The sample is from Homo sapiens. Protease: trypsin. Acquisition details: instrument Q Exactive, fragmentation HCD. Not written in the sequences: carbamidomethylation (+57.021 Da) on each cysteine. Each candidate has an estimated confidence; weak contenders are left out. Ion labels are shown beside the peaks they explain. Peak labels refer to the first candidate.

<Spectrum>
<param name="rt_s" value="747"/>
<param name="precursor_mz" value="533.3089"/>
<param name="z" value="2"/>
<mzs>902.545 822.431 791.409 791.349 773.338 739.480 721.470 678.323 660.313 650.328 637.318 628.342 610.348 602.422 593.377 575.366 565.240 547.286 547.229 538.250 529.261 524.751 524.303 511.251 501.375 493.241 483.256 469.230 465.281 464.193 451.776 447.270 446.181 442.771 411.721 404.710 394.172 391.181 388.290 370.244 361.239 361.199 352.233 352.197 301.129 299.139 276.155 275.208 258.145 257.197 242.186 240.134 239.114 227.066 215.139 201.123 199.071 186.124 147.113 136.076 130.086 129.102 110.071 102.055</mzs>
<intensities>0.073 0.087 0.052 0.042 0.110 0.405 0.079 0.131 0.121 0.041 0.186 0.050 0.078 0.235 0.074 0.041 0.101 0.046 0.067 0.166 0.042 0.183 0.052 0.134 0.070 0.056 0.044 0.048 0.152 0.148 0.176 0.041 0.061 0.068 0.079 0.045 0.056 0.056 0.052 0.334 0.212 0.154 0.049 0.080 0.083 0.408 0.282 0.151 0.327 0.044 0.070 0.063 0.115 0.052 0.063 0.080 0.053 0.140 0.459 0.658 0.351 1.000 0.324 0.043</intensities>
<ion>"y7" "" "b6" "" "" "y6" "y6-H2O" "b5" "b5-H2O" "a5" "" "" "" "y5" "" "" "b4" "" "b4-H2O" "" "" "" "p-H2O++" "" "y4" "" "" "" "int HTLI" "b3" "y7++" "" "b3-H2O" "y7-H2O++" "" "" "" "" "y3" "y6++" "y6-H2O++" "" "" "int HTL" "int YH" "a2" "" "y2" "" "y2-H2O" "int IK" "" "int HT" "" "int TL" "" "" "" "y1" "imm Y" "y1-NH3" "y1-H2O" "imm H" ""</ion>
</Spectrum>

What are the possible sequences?
YYHTLIKK [very strong, 99%]

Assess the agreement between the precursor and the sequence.
Using the theoretical m/z of 533.3082, one obtains an error of +1.3 ppm.

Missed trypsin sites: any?
1; cleavage was missed after K7.

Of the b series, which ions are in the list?
b3, b4, b5 and b6.

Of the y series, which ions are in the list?
y1, y2, y3, y4, y5, y6 and y7.